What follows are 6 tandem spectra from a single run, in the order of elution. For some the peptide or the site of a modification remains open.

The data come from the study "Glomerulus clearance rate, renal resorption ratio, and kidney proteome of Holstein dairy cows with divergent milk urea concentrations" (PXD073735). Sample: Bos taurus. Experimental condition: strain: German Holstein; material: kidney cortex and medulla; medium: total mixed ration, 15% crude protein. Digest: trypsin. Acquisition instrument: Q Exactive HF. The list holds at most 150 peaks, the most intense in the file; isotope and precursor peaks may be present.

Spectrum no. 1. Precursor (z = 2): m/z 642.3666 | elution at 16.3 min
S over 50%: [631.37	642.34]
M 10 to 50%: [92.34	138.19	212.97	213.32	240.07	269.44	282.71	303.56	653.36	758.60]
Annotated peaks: no assignments
Hits: none found
Measured neutral mass: 1282.719 Da

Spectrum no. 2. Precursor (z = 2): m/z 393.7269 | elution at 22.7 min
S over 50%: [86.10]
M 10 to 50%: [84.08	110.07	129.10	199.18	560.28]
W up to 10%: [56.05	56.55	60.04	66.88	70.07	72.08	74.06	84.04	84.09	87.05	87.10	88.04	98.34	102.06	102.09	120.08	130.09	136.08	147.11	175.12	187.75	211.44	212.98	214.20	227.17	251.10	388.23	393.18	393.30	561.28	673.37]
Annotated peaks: no assignments
Hits: not identified
Measured neutral mass: 785.439 Da

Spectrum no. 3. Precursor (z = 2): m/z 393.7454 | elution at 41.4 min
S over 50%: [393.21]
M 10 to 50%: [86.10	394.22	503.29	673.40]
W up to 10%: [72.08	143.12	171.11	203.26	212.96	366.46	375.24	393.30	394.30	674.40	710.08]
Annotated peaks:
* 375.24 = y(3) +SLR
* 503.29 = y(4) +Q
* 673.40 = y(6) +GL
* 171.11 = b(2) +LG
* 143.12 = a(2)
* 86.10 = immonium L/I
* 674.40 = y(6) isotope
Hits:
#1 LGLQSLR, probable, 85%
Monoisotopic mass: 785.4759 Da; Mass error: +0.4 ppm; Explained intensity: 38%; Backbone bonds with an ion: 4 of 6; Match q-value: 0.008; Measured neutral mass: 785.476 Da

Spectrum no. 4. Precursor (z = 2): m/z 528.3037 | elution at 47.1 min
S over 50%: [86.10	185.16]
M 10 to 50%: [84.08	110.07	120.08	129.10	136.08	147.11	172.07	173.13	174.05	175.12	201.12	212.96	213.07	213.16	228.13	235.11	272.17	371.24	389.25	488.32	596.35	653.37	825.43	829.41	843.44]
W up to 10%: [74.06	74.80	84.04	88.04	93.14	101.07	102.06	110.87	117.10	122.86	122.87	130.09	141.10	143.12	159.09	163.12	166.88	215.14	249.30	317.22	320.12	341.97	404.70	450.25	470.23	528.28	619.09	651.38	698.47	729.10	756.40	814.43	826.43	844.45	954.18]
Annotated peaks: no assignments
Hits: unknown
Measured neutral mass: 1054.593 Da

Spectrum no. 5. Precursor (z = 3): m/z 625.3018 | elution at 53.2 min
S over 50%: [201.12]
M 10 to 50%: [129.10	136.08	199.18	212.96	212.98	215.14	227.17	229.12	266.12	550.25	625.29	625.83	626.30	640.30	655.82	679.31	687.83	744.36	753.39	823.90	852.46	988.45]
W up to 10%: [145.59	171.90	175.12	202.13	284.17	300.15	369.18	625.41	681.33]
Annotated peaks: no assignments
Hits: no reliable match
Measured neutral mass: 1872.884 Da

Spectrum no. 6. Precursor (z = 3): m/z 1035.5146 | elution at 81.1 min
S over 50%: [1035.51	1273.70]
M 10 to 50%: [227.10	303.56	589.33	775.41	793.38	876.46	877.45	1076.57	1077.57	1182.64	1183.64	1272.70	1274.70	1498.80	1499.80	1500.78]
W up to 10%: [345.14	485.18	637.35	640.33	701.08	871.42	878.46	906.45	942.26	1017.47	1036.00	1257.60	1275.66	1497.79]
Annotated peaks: no assignments
Hits: unknown
Measured neutral mass: 3103.522 Da